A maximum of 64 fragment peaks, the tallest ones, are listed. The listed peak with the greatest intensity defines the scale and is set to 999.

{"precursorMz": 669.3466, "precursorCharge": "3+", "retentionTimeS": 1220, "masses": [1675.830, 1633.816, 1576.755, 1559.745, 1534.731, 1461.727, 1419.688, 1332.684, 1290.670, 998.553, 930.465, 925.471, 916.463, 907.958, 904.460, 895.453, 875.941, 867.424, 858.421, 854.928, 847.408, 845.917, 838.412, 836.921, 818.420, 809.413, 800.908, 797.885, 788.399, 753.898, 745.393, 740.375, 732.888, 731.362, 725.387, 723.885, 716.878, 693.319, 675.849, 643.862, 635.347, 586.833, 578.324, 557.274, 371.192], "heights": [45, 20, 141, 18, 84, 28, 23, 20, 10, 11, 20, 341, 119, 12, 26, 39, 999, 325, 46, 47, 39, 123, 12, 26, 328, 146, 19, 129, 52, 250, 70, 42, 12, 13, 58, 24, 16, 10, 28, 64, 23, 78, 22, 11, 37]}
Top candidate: (cam)-VVDEGYNPSYGARPLRR (good)
Chemical formula: C87H136N28O27; Monoisotopic mass: 2005.0130 Da; Share of listed intensity explained: 73%; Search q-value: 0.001
Peaks accounted for: y10++ at 586.83 | y11++ at 643.86 | y12++ at 725.39 | y13++ at 753.90 | y14++ at 818.42 | y15++ at 875.94 | y16++ at 925.47 | b3 at 371.19 | b15 at 1675.83 | b15++ at 838.41 | b16++ at 916.46 | y10-NH3++ at 578.32 | y11-NH3++ at 635.35 | y12-NH3++ at 716.88 | y13-NH3++ at 745.39 | y14-H2O++ at 809.41 | y15-NH3++ at 867.42 | b16-NH3++ at 907.96

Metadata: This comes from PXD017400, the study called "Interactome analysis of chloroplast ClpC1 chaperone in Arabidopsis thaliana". The sample under study is from Arabidopsis thaliana. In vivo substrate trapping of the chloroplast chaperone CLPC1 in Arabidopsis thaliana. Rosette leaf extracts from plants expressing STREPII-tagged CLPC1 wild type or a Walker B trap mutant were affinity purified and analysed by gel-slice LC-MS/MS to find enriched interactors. Sample conditions: material: rosette leaf, StrepTactin affinity eluate. enzyme=trypsin. MS/MS acquired on Q Exactive.